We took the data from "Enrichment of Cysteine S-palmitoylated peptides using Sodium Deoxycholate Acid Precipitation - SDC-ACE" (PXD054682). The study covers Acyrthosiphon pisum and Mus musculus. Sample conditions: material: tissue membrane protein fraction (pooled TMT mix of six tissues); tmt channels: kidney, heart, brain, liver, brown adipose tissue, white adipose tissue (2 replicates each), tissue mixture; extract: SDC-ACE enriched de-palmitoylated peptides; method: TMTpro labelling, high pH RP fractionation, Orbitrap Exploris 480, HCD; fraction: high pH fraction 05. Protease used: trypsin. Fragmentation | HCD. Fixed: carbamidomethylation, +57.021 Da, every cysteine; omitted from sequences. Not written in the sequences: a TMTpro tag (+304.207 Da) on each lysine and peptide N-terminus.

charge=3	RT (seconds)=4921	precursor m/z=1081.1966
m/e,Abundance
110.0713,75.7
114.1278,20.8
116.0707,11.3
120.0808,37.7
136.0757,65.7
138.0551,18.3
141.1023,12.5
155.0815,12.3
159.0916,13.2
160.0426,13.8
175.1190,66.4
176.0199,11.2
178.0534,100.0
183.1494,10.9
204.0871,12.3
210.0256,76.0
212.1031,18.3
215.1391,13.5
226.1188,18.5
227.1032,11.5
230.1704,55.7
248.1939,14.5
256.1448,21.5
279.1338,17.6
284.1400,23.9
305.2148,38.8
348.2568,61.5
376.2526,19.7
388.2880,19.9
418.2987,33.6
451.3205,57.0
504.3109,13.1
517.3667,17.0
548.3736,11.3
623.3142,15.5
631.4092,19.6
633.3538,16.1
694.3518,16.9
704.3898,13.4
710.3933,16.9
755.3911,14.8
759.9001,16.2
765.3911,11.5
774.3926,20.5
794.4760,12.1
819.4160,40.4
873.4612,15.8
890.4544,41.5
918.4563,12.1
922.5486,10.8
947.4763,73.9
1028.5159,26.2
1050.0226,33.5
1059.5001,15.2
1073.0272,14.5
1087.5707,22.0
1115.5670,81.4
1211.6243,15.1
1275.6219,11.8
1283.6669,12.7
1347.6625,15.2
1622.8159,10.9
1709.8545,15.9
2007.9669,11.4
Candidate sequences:
- AQEADAGPAPWASGPNAACELVLTTM(ox)HR - 90%
Mods: oxidation on M26
Precursor mass error: +1.9 ppm
Intensity explained: 41%
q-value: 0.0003
Protein match: Rab11 family-interacting protein 5 (Rab11fip5, Q8R361)
Species: Mus musculus
Measured neutral mass: 3240.568 Da
Order not fixed by the main ion series: P8-A9, P10-A18, C19-L21, L23-H27
Fragment ions: {"y1 +R": 175.1190, "y6": 774.3926, "y7 +V": 873.4612, "y10 +CEL": 1275.6219, "b1 +A": 376.2526, "b2 +Q": 504.3109, "b3 +E": 633.3538, "b4 +A": 704.3898, "b5 +D": 819.4160, "b6 +A": 890.4544, "b7 +G": 947.4763, "b9 +PA": 1115.5670, "y6-CH4SO": 710.3933, "y8-CH4SO": 922.5486, "y10-CH4SO": 1211.6243, "a1": 348.2568, "a9": 1087.5707, "internal AGP": 226.1188, "imm. H": 110.0713, "imm. W": 159.0916, "tag ion": 305.2148}